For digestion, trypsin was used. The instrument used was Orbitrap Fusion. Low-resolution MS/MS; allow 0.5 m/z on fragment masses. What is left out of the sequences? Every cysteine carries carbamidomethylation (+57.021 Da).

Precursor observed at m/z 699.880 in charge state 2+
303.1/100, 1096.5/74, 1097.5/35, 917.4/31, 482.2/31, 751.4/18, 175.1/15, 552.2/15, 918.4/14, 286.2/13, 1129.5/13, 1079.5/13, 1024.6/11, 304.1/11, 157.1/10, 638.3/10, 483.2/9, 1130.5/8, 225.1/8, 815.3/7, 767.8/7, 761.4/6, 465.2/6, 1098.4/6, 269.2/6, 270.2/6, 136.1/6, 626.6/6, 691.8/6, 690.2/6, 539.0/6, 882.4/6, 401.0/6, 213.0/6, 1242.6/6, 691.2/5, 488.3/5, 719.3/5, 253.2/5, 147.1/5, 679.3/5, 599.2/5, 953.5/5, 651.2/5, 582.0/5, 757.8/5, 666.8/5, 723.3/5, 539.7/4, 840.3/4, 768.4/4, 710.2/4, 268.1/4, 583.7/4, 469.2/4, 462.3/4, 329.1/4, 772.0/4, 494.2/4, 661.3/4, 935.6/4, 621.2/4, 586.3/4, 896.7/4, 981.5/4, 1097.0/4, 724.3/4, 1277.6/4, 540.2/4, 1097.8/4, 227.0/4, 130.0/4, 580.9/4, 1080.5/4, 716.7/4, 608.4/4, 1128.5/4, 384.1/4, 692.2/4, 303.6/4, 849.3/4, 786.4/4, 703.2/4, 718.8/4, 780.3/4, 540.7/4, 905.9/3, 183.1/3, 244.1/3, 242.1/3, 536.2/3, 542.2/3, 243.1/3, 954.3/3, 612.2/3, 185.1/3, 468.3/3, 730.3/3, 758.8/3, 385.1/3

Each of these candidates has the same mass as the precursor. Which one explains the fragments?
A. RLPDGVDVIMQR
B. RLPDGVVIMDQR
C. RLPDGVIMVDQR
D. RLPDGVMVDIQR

C, which is RLPDGVIMVDQR.

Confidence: near certain, 99%
Fragment matches:
175.1 → y1
303.1 → y2
761.4 → y6
917.4 → y8
1129.5 → y10
1242.6 → y11
270.2 → b2
482.2 → b4
638.3 → b6
751.4 → b7
882.4 → b8
981.5 → b9
1096.5 → b10
157.1 → y1-H2O
286.2 → y2-NH3
253.2 → b2-NH3
465.2 → b4-NH3
1079.5 → b10-NH3
242.1 → a2
723.3 → a7
953.5 → a9
483.2 → b4 isotope
918.4 → y8 isotope
1080.5 → b10-NH3 isotope
1130.5 → y10 isotope